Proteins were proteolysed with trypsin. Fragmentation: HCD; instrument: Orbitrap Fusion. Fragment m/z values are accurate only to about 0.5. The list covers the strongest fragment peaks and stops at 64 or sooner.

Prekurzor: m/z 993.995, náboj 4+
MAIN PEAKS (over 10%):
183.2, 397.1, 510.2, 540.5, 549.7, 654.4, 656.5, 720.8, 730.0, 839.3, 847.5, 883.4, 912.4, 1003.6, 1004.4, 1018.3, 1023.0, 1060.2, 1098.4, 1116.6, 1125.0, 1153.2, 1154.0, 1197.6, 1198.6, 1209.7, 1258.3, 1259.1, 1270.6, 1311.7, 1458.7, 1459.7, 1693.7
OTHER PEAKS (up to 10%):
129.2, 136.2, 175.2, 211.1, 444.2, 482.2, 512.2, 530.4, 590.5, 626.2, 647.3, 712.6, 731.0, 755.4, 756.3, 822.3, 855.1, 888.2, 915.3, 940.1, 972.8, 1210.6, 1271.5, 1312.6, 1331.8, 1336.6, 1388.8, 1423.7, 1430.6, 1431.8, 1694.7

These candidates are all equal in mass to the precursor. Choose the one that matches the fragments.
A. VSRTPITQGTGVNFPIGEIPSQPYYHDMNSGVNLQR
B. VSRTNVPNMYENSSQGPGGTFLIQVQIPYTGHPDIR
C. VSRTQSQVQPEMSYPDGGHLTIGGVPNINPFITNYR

Best fit: A
Matching the b and y ions to the spectrum gives 30 for A, 6 for B and 10 for C.

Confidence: firm, 99%
Identified fragments: 136.2 is Y immonium, 175.2 is y1, 444.2 is b4, 510.2 is y9^2, 530.4 is y4, 549.7 is b11^2, 654.4 is b6, 656.5 is b13^2, 730.0 is b14^2, 839.3 is y22^3, 847.5 is y14^2, 883.4 is b8, 888.2 is y23^3, 912.4 is a9, 1003.6 is y17^2, 1018.3 is y9, 1060.2 is y18^2, 1098.4 is b11, 1125.0 is y19^2, 1153.2 is y20^2, 1197.6 is b12, 1198.6 is b12 13C, 1209.7 is y21^2, 1258.3 is y22^2, 1270.6 is y11, 1271.5 is y11 13C, 1311.7 is b13, 1312.6 is b13 13C, 1331.8 is y23^2, 1388.8 is y24^2, 1430.6 is a14, 1458.7 is b14, 1459.7 is b14 13C, 1693.7 is y14, 1694.7 is y14 13C